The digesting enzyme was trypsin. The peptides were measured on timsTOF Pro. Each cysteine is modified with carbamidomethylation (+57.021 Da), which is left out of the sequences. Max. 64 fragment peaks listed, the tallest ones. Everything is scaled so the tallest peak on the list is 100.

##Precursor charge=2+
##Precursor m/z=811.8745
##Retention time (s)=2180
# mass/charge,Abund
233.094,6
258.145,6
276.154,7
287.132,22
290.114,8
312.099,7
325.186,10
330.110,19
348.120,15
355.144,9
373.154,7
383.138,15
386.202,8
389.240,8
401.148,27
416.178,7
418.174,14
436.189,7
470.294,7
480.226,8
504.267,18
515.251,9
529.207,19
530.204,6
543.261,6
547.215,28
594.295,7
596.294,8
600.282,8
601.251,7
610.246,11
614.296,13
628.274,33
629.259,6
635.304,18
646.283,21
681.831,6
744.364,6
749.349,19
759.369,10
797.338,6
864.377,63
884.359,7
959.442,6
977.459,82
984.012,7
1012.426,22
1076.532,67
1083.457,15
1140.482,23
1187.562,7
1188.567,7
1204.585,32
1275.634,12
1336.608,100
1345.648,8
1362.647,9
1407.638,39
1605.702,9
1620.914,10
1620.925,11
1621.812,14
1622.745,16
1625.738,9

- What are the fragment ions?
  * 977.459 = y(8)
* 1076.532 = y(9)
* 864.377 = y(7)
* 628.274 = b(6)-18
* 1204.585 = y(10)
* 547.215 = b(5)
* 401.148 = b(4)-18
* 646.283 = b(6)
* 529.207 = b(5)-18
* 749.349 = y(6)
* 330.110 = b(3)-18
* 635.304 = y(5)
* 504.267 = y(4)
* 1622.745 = precursor
* 348.120 = b(3)
* 418.174 = internal-MSAQ
* 1275.634 = y(11)
* 759.369 = b(7)
* 1362.647 = y(12)
* 290.114 = internal-MSA
* 480.226 = y(8)-18(2+)
* 389.240 = y(3)
* 1345.648 = y(12)-17
* 386.202 = internal-SAQV
* 276.154 = y(2)
* 1188.567 = y(10)-17 isotope
* 1187.562 = y(10)-17
* 594.295 = y(10)-17(2+)
* 629.259 = b(6)-17
* 959.442 = y(8)-18
* 681.831 = y(12)(2+)
* 233.094 = a(2)
* 258.145 = y(2)-18

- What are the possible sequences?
  EMSAQVLDNMDIEK (99%)

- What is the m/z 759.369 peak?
  The signal at m/z 759.369 corresponds to b(7), namely the first 7 residues (EMSAQVL), charge 1+.

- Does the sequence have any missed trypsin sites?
  No missed cleavages.

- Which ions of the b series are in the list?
  b3, b5, b6 and b7.